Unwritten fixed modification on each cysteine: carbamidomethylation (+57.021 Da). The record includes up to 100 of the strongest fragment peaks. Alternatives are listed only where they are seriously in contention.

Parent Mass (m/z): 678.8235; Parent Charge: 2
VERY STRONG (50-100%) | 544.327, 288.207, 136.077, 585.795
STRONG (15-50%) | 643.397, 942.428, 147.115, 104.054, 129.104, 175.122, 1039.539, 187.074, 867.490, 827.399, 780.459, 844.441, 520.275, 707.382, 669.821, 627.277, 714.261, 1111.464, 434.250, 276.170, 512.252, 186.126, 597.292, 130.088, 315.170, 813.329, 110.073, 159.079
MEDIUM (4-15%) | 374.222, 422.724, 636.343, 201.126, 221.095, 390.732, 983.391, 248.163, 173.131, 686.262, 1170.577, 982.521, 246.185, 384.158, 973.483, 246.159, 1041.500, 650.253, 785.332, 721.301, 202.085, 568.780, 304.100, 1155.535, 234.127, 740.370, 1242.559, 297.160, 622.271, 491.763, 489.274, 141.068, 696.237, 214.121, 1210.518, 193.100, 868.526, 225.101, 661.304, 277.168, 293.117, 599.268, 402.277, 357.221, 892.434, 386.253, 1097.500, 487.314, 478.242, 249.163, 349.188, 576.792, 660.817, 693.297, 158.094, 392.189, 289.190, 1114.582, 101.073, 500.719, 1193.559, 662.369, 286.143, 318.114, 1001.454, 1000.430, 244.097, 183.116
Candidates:
- YGYEHAFDQVK (near certain, 99%)
Formula: C63H85N15O19; Theoretical neutral mass: 1355.6146 Da; Error: +13.1 ppm; Intensity explained: 29%; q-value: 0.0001; From protein: GNAT family N-acetyltransferase (RAK27_01375, A0AAW9JYM9); Species: Carnobacterium maltaromaticum; Measured neutral mass: 1355.632 Da; Stretches of unproven order: none
Peak annotations:
- Imm-Q, 101.073
- Imm-H, 110.073
- y1-H2O, 129.104
- y1-NH3, 130.088
- Imm-Y, 136.077
- y1, 147.115
- a2, 193.100
- b2, 221.095
- y2, 246.185
- y3-NH3, 357.221
- b3, 384.158
- y7^2, 422.724
- y8-H2O^2, 478.242
- y4, 489.274
- y9^2, 568.780
- y10^2, 597.292
- a5, 622.271
- y5, 636.343
- b5, 650.253
- parent-H2O^2, 669.821
- y6, 707.382
- b6, 721.301
- y7, 844.441
- y8, 973.483
- b8, 983.391
- b9, 1111.464
- y10, 1193.559
- b10, 1210.518
Probable second peptide in the scan: LSNVDSIDYSSR (2+), giving y1 175.122, b2 201.126, b3 315.170, y3 349.188, y4 512.252, y5 627.277, y6 740.370, y7 827.399, y8 942.428, y9 1041.500, y10 1155.535

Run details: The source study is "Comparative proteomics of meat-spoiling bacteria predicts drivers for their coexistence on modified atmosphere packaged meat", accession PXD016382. Conditions of this sample: material: bacterial cells; medium: meat simulation medium; time: exponential growth phase. Proteolysis was carried out with trypsin. The mass spectrometer used was Q Exactive HF-X, with HCD as the fragmentation method.